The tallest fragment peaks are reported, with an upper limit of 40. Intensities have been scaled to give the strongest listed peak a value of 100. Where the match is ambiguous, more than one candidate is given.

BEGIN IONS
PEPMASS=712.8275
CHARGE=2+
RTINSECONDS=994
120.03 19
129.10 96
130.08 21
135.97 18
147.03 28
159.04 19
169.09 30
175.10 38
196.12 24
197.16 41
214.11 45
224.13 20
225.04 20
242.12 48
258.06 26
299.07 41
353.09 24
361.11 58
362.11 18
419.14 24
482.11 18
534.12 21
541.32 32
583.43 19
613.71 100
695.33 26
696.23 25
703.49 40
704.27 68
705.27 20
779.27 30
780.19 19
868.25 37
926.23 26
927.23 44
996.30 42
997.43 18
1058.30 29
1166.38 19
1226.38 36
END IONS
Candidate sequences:
- QIQEFNMDNSAK [very high, 99%]
Modified residues: none
Elemental formula: C59H93N17O22S
Precursor mass error: +0.2 ppm
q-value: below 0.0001
From protein: Chromatin-remodeling complex ATPase chain Iswi (Iswi, Q24368)
Position in protein: 489-500
Species: Drosophila melanogaster
Observed mass: 1423.640 Da
Residues the ladder does not order: Q1-I2, Q3-E4, N6-M7, N9-A11
Annotation: 147.03 [y1], 419.14 [y4], 534.12 [y5], 779.27 [y7], 926.23 [y8], 242.12 [b2], 129.10 [y1-18], 1166.38 [y10-17], 583.43 [y10-18^2], 224.13 [b2-18], 225.04 [b2-17], 353.09 [b3-17], 482.11 [b4-17], 214.11 [a2], 703.49 [parent-18^2], 120.03 [imm F], 780.19 [y7 iso1]

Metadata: Organisms in this study: Drosophila melanogaster and Homo sapiens. Nuclear extracts, anti-FLAG agarose immunoprecipitation, S-Trap digestion with trypsin; nanoLC-MS/MS on C18 PepMap column, Orbitrap Fusion, positive mode top-speed DDA with ion-trap CID MS/MS, label free. Conditions of this sample: strain: S2. The proteins were cleaved with trypsin. MS used: Orbitrap Fusion. Fragment m/z values are accurate only to about 0.5.